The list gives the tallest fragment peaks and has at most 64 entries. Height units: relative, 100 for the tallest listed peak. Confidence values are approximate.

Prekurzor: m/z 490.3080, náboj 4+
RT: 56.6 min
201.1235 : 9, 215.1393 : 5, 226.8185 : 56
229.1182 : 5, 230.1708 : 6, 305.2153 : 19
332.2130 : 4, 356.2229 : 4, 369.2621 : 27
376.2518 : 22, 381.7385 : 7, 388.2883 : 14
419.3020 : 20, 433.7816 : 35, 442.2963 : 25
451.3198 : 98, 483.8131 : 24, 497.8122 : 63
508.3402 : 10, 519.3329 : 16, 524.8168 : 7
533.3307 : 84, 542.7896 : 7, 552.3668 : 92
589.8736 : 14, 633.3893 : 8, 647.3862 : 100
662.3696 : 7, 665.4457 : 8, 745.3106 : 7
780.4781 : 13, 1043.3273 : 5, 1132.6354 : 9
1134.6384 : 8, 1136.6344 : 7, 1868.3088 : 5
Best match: [+304.2071]-K[+304.2071]EQALDITK[+304.2071]
Conf.: 0.50
Other candidates: [+304.2071]-K[+304.2071]EQALDLTK[+304.2071] (0.50)
Mass alone cannot separate the I and L versions.
Precursor neutral mass: 1957.203 Da
Interpreted peaks, assuming the first:
b6^2	647.3862
y1	451.3198
y2	552.3668
b4^2	533.3307
b3^2	497.8122
b2^2	433.7816
b1^2	369.2621
intact tag	305.2153
b5^2	589.8736
y4	780.4781
internal LD-CO	201.1235
y3	665.4457
y4-H2O^2	381.7385
b4-NH3^2	524.8168
internal IT	215.1393
internal LD	229.1182

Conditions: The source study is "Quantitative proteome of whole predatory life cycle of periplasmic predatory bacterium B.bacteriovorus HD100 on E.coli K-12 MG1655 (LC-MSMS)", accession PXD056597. Sample: Bdellovibrio bacteriovorus HD100. Experimental condition: strain: HD100 and K-12 MG1655; material: cell pellet; genotype: wild type; medium: Ca/HEPES buffer. Digestion of the proteins employed trypsin. Tandem mass spectra were obtained on Orbitrap Fusion Lumos.